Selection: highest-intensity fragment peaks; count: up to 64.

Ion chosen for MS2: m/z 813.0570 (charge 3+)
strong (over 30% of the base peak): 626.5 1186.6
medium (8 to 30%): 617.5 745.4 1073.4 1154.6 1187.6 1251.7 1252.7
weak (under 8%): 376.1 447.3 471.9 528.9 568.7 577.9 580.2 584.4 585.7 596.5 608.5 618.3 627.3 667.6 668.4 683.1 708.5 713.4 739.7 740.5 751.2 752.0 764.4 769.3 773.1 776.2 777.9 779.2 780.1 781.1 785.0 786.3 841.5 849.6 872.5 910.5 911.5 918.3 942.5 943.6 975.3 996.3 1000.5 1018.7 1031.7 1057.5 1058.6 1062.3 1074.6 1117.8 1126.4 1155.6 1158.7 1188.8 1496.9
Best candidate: SVQSSNHGIYLPPDTQEHAGSGR (confidence 99%)
Mods: none
Calculated monoisotopic mass: 2436.1418 Da
Precursor mass error: +3.0 ppm
Intensity explained: 77%
Cleavages seen: 12 of 22
Order not shown by the fragments: S1-Q3, S4-H7, G8-I9, P13-D14, G20-R23
Fragment matches:
y5	447.3
y9²⁺	471.9
y11²⁺	577.9
y6	584.4
y12-H2O²⁺	617.5
y12²⁺	626.5
y13²⁺	683.1
y7	713.4
b7	740.5
y21-H2O³⁺ or y21-NH3³⁺	745.4
y14²⁺	764.4
y8	841.5
y16²⁺	849.6
b9	910.5
b9 M+1	911.5
y9	942.5
y9 M+1	943.6
b19²⁺	1031.7
y20²⁺	1062.3
b10	1073.4
b10 M+1	1074.6
y11	1154.6
y11 M+1	1155.6
b11	1186.6
b11 M+1	1187.6
y12	1251.7
y12 M+1	1252.7

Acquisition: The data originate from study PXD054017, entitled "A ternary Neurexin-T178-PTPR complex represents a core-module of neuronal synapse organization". The study's record names Mus musculus and Rattus norvegicus. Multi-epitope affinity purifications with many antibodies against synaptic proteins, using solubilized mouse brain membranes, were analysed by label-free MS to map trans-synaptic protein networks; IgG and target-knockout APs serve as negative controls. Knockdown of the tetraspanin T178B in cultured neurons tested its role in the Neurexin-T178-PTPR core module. Sample conditions: material: brain membrane fraction; treatment: affinity purification with anti-CAC1E; method: Orbitrap Elite, CID top10. The peptides result from digestion with trypsin. Fragmentation used: CID. The fragment scans are low resolution (about ±0.5 m/z).